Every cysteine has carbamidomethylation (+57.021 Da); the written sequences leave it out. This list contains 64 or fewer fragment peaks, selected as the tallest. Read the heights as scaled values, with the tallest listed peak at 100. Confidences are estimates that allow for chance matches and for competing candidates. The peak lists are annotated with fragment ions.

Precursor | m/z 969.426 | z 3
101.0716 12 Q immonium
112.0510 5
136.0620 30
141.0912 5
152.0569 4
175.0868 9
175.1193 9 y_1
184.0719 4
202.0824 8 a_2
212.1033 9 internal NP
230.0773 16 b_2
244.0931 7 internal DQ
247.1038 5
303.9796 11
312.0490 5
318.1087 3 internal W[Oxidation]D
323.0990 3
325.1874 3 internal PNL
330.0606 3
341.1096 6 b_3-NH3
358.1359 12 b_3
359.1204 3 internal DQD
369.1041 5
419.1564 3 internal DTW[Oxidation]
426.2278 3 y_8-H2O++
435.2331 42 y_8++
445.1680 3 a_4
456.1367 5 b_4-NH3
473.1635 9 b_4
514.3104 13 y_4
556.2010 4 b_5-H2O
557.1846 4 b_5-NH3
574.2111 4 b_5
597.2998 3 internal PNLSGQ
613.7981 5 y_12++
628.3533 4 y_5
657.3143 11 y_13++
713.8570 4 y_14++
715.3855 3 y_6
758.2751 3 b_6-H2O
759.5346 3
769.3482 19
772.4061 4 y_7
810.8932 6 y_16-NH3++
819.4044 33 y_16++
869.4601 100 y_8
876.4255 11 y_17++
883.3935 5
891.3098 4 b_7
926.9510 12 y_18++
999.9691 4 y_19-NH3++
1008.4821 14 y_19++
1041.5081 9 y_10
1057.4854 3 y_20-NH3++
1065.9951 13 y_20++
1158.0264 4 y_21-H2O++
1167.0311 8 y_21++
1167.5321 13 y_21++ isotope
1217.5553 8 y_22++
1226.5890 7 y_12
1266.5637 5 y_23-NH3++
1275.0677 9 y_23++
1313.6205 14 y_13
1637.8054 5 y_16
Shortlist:
1. NDQDTW[Oxidation]DYTNPNLSGQGDPGSNPNKR [fairly confident]
Chemical formula: C119H176N38O48 | Explained intensity: 81% | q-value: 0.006 | Measured neutral mass: 2905.256 Da | Order not fixed by the main ion series: N1-D2, P11-N12, G15-Q16, G17-D18, P23-K25

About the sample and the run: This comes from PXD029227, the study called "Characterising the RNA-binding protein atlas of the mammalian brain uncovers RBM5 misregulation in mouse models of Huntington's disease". Derived from Mus musculus. Sample details: material: brain hemisphere dissociated cells; genotype: wild type (R6/2 littermate); treatment: UV cross-linked (254 nm); extract: oligo(dT) pull-down of RNA-bound peptides; method: Q Exactive HF, C18 nanoLC, DDA. The protease here was trypsin. The peptide ions were fragmented by HCD.